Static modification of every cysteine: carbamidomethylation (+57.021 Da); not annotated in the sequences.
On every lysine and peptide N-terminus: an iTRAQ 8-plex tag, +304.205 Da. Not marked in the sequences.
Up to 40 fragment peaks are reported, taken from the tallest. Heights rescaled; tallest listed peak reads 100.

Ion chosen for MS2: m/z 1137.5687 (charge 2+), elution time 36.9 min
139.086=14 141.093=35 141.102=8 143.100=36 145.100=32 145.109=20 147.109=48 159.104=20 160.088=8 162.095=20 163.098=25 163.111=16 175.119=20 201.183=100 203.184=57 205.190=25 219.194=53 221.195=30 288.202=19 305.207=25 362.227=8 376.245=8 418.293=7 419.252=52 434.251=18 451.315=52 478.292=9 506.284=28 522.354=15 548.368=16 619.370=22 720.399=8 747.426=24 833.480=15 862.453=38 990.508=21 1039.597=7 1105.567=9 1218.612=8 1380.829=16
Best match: NSLQDQLDEEM[Oxidation]EAK, 0.99
Modifications: oxidation on M11; Molecular formula: C80[13C]14H156N24[15N]2O36S; Monoisotopic mass: 2273.1307 Da; Protein: Myosin-11 (MYH11, P35749); Taxon: Homo sapiens
Interpreted peaks: b1 = 419.252, y1 = 451.315, a2 = 478.292, b2 = 506.284, y2 = 522.354, b3 = 619.370, b4 = 747.426, b5 = 862.453, b6 = 990.508, parent-CH4SO 2+ = 1105.567, b8 = 1218.612

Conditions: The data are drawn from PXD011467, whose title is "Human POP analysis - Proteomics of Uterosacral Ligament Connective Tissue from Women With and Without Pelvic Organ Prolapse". Sample species: Homo sapiens. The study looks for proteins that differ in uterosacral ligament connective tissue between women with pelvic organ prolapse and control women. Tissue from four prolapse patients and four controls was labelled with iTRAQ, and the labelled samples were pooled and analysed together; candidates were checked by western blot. For digestion, trypsin was used. The instrument used was Q Exactive.